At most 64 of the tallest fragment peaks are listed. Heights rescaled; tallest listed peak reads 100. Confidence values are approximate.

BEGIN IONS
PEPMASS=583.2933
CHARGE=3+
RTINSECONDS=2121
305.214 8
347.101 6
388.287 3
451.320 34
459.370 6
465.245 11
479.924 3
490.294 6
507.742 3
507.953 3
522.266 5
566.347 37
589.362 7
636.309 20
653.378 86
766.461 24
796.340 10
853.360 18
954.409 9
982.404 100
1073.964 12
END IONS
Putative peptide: (+304.21)-C(+57.02)GNC(+57.02)GEISDK(+304.21)
Conf.: 99%
Alternatives: n/a
Mods: a TMTpro tag on the N-terminus, carbamidomethylation on C1, carbamidomethylation on C4 and a TMTpro tag on K10; Molecular formula: C58[13C]14H120N16[15N]4O25S2; Backbone bonds with an ion: 9 of 9; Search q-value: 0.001; Protein's organism: Homo sapiens; Observed mass: 1746.858 Da; Stretches of unproven order: none
Ion assignments:
- 305.214: cleaved tag
- 347.101: C(+57.02)GE internal
- 451.320: y1
- 465.245: b1
- 522.266: b2
- 566.347: y2
- 636.309: b3
- 653.378: y3
- 766.461: y4
- 796.340: b4
- 853.360: b5
- 954.409: a6
- 982.404: b6

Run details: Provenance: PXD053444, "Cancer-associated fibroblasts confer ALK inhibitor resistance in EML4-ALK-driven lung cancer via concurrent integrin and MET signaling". The sample comes from Homo sapiens. For digestion, trypsin was used. Which instrument? Q Exactive.